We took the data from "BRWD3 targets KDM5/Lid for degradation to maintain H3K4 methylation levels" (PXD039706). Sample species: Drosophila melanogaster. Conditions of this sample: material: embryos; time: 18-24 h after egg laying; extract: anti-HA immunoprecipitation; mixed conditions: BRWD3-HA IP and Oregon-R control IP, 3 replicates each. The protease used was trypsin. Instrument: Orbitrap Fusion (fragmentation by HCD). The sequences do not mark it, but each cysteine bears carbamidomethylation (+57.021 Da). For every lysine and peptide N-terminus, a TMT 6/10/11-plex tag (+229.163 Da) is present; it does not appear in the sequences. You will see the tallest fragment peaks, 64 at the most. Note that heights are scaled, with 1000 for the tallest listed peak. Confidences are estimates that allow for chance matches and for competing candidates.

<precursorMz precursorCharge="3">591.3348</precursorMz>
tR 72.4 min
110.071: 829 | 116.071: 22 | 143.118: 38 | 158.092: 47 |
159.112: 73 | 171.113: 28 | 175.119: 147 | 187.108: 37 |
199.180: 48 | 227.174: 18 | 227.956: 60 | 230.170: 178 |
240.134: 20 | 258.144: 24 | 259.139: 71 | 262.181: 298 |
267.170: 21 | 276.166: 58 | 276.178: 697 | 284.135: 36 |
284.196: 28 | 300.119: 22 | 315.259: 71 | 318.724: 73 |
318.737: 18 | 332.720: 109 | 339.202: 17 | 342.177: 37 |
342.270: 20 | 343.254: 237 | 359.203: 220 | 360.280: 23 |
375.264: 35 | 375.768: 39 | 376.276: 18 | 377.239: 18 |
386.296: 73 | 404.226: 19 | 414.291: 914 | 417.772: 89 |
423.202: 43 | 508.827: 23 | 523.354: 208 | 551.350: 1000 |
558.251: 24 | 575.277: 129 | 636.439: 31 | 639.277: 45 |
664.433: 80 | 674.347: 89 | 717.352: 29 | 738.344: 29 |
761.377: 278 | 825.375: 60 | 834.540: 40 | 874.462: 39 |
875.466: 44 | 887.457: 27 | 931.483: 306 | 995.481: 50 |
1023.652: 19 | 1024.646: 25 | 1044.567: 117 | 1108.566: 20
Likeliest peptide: IAHLLGLSVTDM(+15.99)TR [secure, 99%]
Modified residues: oxidation on M12 | Mass error: -2.2 ppm | Cleavages seen: 12 of 13 | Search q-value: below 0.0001
Annotated peaks: 110.07 immonium H; 143.12 int. LG-CO; 158.09 y1-NH3; 159.11 int. SV-CO; 171.11 int. LG; 175.12 y1; 187.11 int. SV; 199.18 int. LL-CO; 227.17 int. LL; 230.17 whole tag; 240.13 int. GLS-H2O; 258.14 int. GLS; 259.14 y2-NH3; 267.17 b3-H2O^2; 276.17 y2; 276.18 b3^2; 284.20 int. LLG; 315.26 a1; 332.72 b4^2; 343.25 b1; 359.20 y3-CH4SO; 386.30 a2; 414.29 b2; 417.77 b6^2; 423.20 y3; 508.83 b8-H2O^2; 523.35 a3; 551.35 b3; 575.28 y5-CH4SO; 636.44 a4; 639.28 y5; 664.43 b4; 674.35 y6-CH4SO; 738.34 y6; 761.38 y7-CH4SO; 825.38 y7; 834.54 b6; 874.46 y8-CH4SO; 931.48 y9-CH4SO; 995.48 y9; 1044.57 y10-CH4SO; 1108.57 y10